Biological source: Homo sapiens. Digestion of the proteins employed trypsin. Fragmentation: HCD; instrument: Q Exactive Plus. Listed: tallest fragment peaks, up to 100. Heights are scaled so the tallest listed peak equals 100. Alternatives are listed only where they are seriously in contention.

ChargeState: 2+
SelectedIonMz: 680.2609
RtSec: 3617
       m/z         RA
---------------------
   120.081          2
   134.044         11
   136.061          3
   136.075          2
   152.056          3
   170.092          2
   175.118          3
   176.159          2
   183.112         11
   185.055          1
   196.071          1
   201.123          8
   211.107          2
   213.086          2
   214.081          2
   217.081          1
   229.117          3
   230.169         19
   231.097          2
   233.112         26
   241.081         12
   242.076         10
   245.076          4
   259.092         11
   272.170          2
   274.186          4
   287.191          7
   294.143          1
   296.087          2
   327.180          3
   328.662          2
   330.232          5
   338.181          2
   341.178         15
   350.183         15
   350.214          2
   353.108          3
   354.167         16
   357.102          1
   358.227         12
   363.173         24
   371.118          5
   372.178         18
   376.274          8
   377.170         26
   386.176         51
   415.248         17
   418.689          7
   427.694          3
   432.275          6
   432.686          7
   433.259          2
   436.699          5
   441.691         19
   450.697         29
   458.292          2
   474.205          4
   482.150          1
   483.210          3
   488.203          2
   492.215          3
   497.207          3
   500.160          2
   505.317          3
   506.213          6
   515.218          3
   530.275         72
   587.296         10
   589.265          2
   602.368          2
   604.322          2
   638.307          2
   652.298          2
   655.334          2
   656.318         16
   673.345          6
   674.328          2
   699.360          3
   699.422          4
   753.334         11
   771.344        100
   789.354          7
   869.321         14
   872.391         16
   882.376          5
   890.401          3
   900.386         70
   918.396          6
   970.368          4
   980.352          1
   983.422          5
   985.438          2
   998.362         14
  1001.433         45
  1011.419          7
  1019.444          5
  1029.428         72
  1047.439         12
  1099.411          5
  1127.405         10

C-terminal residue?
D (aspartate).

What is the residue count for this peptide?
11 residues.

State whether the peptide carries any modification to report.
Yes. Modification list: a TMT 6/10/11-plex tag on the N-terminus and phosphorylation on S6.

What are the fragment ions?
134.044: y1+
233.112: y2+
287.191: b1+
358.227: b2+
415.248: b3+
530.275: b4+
587.296: b5+
869.321: b7+
998.362: b8+
1127.405: b9+
656.318: b6-H3PO4+
771.344: b7-H3PO4+
900.386: b8-H3PO4+
980.352: b8-H2O+
1029.428: b9-H3PO4+
330.232: a2+
970.368: a8+
1099.411: a9+
201.123: EV-CO internal
211.107: EV-H2O internal
217.081: DE-CO internal
229.117: EV internal
231.097: EE-CO internal
241.081: EE-H2O internal
245.076: DE internal
259.092: EE internal
230.169: whole tag

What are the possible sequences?
[+229.1629]-GAGDGS[+79.9663]DEEVD 99%